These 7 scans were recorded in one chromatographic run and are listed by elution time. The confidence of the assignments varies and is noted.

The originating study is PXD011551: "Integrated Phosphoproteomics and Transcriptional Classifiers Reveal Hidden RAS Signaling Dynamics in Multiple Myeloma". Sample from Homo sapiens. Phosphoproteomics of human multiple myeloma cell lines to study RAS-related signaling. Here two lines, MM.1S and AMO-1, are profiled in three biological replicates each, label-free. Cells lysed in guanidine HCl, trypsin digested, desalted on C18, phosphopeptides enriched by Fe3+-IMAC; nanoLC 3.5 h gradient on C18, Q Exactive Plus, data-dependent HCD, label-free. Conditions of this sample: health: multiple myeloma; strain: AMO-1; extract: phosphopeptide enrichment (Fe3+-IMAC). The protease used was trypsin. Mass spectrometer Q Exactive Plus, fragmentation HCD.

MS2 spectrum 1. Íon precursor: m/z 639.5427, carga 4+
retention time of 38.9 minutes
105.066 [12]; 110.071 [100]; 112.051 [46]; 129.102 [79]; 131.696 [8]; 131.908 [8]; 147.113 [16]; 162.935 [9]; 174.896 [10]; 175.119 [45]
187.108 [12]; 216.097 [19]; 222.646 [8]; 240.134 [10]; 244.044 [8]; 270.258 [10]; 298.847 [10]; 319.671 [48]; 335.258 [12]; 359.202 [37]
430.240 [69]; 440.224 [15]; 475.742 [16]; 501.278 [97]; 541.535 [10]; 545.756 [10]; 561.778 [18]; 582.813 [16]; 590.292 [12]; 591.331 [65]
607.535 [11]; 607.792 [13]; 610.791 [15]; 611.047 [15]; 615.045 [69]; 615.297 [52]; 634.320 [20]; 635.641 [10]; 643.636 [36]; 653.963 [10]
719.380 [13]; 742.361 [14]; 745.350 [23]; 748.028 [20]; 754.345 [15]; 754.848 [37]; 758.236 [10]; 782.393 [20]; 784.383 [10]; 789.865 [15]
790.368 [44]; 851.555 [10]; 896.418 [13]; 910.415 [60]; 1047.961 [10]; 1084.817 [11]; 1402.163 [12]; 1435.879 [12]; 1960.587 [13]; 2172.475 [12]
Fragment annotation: 110.071: imm(H); 175.119: y1; 216.097: b2; 240.134: int AAP; 319.671: y6++; 359.202: y3; 430.240: y4; 440.224: y9++; 475.742: y10++; 501.278: y5; 615.045: prec-H3PO4++++; 615.297: prec-H3PO4++++ isotope; 634.320: y19+++; 754.345: b16-H3PO4++; 782.393: y8; 789.865: b17-H3PO4++; 910.415: b20-H3PO4++
Top hit: SQGAGSS[Phospho]PRRPQGGSDAPSGHAAPSR
Estimated probability: 0.55
Runners-up: SQGAGS[Phospho]SPRRPQGGSDAPSGHAAPSR - 0.15; SQGAGSSPRRPQGGS[Phospho]DAPSGHAAPSR - 0.10; S[Phospho]QGAGSSPRRPQGGSDAPSGHAAPSR - 0.05
The doubt is over which residue is modified.

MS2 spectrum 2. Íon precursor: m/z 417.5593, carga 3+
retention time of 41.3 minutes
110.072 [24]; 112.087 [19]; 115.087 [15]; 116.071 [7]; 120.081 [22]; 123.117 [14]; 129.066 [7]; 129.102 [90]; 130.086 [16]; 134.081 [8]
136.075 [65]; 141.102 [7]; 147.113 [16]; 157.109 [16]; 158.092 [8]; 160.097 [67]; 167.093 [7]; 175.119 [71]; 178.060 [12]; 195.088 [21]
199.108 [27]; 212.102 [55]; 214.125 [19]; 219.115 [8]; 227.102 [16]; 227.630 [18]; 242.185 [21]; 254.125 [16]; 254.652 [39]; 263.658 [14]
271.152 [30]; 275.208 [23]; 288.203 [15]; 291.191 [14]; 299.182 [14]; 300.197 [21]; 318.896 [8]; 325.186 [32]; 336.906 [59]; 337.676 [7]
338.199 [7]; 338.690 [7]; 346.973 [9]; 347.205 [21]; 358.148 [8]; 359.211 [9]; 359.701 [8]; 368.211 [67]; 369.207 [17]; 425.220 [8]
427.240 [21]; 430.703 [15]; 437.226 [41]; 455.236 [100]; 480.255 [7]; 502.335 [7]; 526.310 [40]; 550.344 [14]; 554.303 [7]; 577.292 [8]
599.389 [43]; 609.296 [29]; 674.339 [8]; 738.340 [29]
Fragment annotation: 112.087: imm(R-NH3); 129.102: y1-H2O; 130.086: y1-NH3; 147.113: y1; 275.208: y2; 299.182: b3; 300.197: y5++; 325.186: int PNL; 455.236: b5-H3PO4; 502.335: y4; 554.303: b6-H3PO4; 599.389: y5
Top hit: RAAS[Phospho]SVPNLKK
Estimated probability: 0.70
Runners-up: RAASS[Phospho]VPNLKK - 0.30
The doubt is over which residue is modified.

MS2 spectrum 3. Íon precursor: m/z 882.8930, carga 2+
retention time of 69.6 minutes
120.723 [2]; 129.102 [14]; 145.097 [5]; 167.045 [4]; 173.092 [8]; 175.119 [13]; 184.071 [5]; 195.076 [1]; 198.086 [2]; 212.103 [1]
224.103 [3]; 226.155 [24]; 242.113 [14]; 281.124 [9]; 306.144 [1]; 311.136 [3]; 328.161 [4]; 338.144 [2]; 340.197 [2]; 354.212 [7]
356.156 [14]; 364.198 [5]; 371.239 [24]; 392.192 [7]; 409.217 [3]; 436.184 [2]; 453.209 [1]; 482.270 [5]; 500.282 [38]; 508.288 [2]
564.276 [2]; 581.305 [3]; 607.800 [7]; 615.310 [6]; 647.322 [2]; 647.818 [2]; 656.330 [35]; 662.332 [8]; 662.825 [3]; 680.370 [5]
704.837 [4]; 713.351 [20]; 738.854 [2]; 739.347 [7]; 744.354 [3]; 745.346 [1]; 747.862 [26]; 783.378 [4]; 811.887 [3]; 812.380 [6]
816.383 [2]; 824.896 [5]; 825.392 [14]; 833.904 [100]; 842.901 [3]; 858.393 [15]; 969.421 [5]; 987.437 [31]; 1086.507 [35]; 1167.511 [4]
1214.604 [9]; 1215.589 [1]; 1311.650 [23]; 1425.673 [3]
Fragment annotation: 145.097: a2; 173.092: b2; 175.119: y1; 212.103: int NP; 226.155: int PK; 242.113: b3-H3PO4; 340.197: int NPK; 354.212: y3-NH3; 356.156: b4-H3PO4; 371.239: y3; 453.209: b5-H3PO4; 482.270: y4-H2O; 500.282: y4; 581.305: b6-H3PO4; 607.800: y10++; 615.310: y5; 647.322: y11-H2O++; 647.818: y11-NH3++; 656.330: y11++; 680.370: b7-H3PO4; 704.837: y12-NH3++; 713.351: y12++; 744.354: y6; 747.862: y13-H3PO4++; 783.378: y14-H3PO4++; 833.904: prec-H3PO4++; 858.393: y7; 969.421: y8-H2O; 987.437: y8; 1086.507: y9; 1214.604: y10; 1311.650: y11
Top hit: TAS[Phospho]NPKVENEDEPVR
Estimated probability: 0.99

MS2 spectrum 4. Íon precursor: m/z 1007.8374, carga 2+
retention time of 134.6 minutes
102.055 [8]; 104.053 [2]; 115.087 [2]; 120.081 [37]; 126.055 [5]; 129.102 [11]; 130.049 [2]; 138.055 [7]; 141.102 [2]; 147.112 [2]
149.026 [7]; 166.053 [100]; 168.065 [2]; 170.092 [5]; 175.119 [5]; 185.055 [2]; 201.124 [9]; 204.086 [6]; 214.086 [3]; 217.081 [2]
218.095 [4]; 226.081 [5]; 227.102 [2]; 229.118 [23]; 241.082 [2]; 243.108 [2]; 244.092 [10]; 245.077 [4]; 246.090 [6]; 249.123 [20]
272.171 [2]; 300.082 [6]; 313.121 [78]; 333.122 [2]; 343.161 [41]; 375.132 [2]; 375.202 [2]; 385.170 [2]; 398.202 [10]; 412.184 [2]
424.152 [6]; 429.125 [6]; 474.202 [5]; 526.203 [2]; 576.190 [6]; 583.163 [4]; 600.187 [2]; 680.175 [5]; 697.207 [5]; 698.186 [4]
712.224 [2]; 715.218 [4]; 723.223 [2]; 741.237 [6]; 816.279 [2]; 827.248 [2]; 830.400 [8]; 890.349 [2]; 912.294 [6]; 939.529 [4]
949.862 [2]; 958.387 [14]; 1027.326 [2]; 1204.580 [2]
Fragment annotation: 102.055: imm(E); 104.053: imm(M); 120.081: imm(F); 166.053: y1; 201.124: a2; 217.081: int DE-CO; 218.095: int NM-CO; 226.081: int EN-H2O; 229.118: b2; 243.108: int NQ; 244.092: int EN; 245.077: int DE; 246.090: int NM; 249.123: y2-CH4SO; 313.121: y2; 333.122: int NMS; 343.161: b3; 375.132: int ENM; 424.152: y3-H2O; 474.202: b4; 741.237: y6-H3PO4; 912.294: y8-H3PO4; 1027.326: y9-H3PO4
Top hit: VENMSSNQDGNDS[Phospho]DEFM[Oxidation]
Estimated probability: 0.90
Runners-up: VENMSS[Phospho]NQDGNDSDEFM[Oxidation] - 0.05
The doubt is over which residue is modified.

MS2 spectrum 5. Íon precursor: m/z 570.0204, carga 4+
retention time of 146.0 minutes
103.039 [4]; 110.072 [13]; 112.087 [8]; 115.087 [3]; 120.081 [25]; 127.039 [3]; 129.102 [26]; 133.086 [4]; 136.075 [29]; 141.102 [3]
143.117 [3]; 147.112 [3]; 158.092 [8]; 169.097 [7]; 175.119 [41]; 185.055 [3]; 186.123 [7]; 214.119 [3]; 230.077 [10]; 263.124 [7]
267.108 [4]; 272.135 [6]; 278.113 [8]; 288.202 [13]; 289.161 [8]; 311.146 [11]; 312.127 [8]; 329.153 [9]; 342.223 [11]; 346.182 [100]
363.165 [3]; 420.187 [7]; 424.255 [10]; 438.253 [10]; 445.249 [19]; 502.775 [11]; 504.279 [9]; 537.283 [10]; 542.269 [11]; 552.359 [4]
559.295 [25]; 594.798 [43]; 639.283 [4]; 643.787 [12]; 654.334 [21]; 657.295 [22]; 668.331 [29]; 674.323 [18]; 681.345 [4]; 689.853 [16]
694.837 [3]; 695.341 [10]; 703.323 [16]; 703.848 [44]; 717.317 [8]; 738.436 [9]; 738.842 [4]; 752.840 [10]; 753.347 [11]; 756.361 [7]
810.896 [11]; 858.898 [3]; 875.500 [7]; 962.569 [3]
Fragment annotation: 110.072: imm(H); 112.087: imm(R-NH3); 120.081: imm(F); 158.092: y1-NH3; 169.097: b2-NH3; 175.119: y1; 186.123: b2; 214.119: int NV; 230.077: int DN; 267.108: int HE; 272.135: y2-NH3; 289.161: y2; 329.153: y3-NH3; 342.223: b3; 346.182: y3; 438.253: b7++; 445.249: y4; 502.775: b8++; 537.283: b9-H3PO4++; 542.269: y5-NH3; 552.359: b5; 559.295: y5; 594.798: b10-H3PO4++; 643.787: b10++; 657.295: y6-NH3; 668.331: b11-H3PO4++; 674.323: y6; 703.848: b12-H3PO4++; 717.317: b11++; 738.436: b6; 752.840: b12++; 753.347: b12++ isotope; 756.361: y7-NH3; 810.896: b14-H3PO4++; 875.500: b7
Top hit: GKRPLWHES[Phospho]DFAVDNVGNR
Estimated probability: 0.99

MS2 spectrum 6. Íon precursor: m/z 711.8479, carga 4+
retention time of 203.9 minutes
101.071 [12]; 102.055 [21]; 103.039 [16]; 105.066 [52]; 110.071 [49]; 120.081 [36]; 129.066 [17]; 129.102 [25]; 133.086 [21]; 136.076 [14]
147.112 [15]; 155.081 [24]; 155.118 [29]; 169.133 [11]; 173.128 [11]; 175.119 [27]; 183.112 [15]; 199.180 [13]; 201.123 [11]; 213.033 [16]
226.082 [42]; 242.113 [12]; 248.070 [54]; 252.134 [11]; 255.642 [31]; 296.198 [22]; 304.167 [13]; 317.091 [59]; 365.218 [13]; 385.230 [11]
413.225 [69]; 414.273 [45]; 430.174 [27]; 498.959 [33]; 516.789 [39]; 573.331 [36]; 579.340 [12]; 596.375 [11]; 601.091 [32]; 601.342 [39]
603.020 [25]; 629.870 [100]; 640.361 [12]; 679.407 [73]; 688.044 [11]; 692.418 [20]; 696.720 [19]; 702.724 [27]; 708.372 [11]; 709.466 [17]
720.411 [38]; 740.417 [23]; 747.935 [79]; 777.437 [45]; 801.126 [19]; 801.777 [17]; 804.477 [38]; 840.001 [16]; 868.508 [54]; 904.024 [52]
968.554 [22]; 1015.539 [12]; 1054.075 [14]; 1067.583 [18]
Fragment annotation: 101.071: imm(Q); 102.055: imm(E); 110.071: imm(H); 129.066: int AG; 155.081: int GP; 175.119: y1; 248.070: b2; 252.134: int PGP; 317.091: b3-H3PO4; 430.174: b4-H3PO4; 498.959: y14+++; 516.789: y10++; 573.331: y11++; 579.340: y17+++; 603.020: y18+++; 629.870: y12++; 679.407: y13++; 708.372: y7; 747.935: y14++; 804.477: y15++; 840.001: y16++; 868.508: y17++; 904.024: y18++; 968.554: y19++; 1015.539: y10-NH3
Top hit: SC[Carbamidomethyl]S[Phospho]LLS[Phospho]TEAGALHVLLPARGPGPPQR
Estimated probability: 0.75
Runners-up: SC[Carbamidomethyl]S[Phospho]LLST[Phospho]EAGALHVLLPARGPGPPQR - 0.15; SC[Carbamidomethyl]SLLS[Phospho]T[Phospho]EAGALHVLLPARGPGPPQR - 0.05
The doubt is over which residue is modified.

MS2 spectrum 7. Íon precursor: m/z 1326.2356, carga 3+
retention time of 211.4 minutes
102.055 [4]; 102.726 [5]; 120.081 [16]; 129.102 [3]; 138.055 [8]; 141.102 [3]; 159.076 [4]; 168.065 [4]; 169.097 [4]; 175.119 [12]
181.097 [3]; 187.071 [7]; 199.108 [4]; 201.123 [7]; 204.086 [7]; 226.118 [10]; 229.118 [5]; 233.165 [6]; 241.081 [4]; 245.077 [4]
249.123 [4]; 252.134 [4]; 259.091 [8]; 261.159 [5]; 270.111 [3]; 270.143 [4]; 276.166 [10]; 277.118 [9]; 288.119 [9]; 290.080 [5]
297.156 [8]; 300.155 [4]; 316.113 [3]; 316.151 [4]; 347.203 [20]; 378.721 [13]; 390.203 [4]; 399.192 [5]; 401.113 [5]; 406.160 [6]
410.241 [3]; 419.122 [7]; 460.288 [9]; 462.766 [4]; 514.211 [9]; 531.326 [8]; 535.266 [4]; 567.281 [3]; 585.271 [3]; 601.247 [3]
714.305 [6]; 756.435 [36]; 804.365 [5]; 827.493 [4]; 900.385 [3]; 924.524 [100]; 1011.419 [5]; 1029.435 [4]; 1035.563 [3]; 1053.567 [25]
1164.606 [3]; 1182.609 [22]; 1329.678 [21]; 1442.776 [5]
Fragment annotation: 102.055: imm(E); 120.081: imm(F); 141.102: int PA-CO; 159.076: int TG; 169.097: int PA; 175.119: y1; 181.097: int PT-H2O; 187.071: int DA; 199.108: int PT; 201.123: a2; 226.118: int PQ; 229.118: b2; 233.165: int LF-CO; 241.081: int EE-H2O; 245.077: int ED; 249.123: int FE-CO; 252.134: int PTA-H2O; 259.091: int EE; 261.159: int LF; 270.143: int PTA; 276.166: y2; 277.118: int FE; 288.119: int ETG; 290.080: int EC[Carbamidomethyl]; 297.156: int APQ; 300.155: int GEL; 316.113: int AED; 316.151: b3; 347.203: y3; 378.721: y7++; 390.203: int ELF; 401.113: int EEC[Carbamidomethyl]-H2O; 406.160: int FEE; 410.241: int PQAL; 419.122: int EEC[Carbamidomethyl]; 460.288: y4; 462.766: y9++; 514.211: int PTAED; 531.326: y5; 567.281: b6-H2O; 756.435: y7; 900.385: b9; 924.524: y9; 1011.419: b10-H2O; 1029.435: b10; 1035.563: y10-H2O; 1053.567: y10; 1164.606: y11-H2O; 1182.609: y11; 1329.678: y12
Top hit: DLSPTAEDAELS[Phospho]DFEEC[Carbamidomethyl]EETGELFEEPAPQALATR
Estimated probability: 0.55
Runners-up: DLSPTAEDAELSDFEEC[Carbamidomethyl]EET[Phospho]GELFEEPAPQALATR - 0.35
The doubt is over which residue is modified.